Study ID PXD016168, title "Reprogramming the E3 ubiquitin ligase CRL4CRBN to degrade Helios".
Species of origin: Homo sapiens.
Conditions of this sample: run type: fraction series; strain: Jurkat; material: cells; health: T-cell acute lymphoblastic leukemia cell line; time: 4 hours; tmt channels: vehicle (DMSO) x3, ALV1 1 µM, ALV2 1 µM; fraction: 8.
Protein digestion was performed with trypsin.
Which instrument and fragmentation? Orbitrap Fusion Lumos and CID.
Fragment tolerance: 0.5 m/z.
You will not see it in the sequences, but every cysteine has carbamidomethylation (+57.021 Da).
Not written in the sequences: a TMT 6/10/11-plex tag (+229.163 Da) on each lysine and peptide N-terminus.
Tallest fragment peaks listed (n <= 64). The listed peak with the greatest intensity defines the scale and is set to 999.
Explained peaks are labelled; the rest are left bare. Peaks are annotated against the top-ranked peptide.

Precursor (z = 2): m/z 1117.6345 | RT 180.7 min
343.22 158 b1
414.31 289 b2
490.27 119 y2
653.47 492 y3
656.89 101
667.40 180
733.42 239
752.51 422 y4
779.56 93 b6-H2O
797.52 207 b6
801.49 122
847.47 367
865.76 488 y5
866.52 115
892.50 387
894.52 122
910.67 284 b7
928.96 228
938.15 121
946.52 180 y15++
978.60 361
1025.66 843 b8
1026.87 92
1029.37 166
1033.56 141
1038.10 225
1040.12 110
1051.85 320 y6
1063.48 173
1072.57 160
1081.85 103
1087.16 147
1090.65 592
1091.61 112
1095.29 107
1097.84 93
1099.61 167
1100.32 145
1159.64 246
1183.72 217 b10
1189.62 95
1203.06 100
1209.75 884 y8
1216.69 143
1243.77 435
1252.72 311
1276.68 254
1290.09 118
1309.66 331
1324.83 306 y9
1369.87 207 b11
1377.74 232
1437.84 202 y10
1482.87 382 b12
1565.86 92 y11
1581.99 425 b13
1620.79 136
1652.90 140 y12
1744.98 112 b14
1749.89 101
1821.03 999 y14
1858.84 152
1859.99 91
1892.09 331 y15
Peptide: IAPASQIDSAWIVYNK 99%
Monoisotopic mass: 2233.2512 Da | Precursor mass error: +1.4 ppm | Cleavages seen: 12 of 15 | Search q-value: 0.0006